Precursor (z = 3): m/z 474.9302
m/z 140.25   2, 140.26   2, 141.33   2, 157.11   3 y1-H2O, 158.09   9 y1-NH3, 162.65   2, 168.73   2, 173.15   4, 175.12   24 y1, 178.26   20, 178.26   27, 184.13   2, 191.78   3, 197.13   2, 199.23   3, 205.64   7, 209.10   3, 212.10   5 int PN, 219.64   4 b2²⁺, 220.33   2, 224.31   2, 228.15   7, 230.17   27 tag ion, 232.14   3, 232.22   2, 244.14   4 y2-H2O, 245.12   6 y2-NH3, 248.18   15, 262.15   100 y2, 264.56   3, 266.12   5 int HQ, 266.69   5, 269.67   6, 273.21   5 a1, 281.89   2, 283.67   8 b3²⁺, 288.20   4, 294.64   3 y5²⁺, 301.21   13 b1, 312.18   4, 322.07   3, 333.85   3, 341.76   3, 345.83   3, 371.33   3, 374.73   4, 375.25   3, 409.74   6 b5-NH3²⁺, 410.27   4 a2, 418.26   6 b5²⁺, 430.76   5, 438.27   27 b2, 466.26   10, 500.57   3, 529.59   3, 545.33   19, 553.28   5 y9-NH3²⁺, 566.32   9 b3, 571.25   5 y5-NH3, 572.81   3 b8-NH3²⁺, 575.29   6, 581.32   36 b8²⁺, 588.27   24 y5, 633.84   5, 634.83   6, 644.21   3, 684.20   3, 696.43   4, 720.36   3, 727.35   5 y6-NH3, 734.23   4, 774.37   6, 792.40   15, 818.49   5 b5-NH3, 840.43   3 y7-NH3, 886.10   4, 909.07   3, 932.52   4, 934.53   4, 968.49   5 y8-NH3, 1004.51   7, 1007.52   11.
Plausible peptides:
  (tmt)-AHQLRPNDSR (confidence 99%)
Modifications: a TMT 6/10/11-plex tag on the N-terminus
Elemental formula: C56[13C]4H100N21[15N]O18
Monoisotopic mass: 1421.7690 Da
Precursor error: -0.2 ppm
Bonds covered: 6 of 9
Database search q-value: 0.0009
Measured neutral mass: 1421.769 Da
Order not fixed by the main ion series: L4-R5, P6-D8

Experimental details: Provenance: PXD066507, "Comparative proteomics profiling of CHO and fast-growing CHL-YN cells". The sample material stems from Cricetulus griseus. Cleaved with trypsin. Mass spectrometer Orbitrap Fusion Lumos, fragmentation HCD.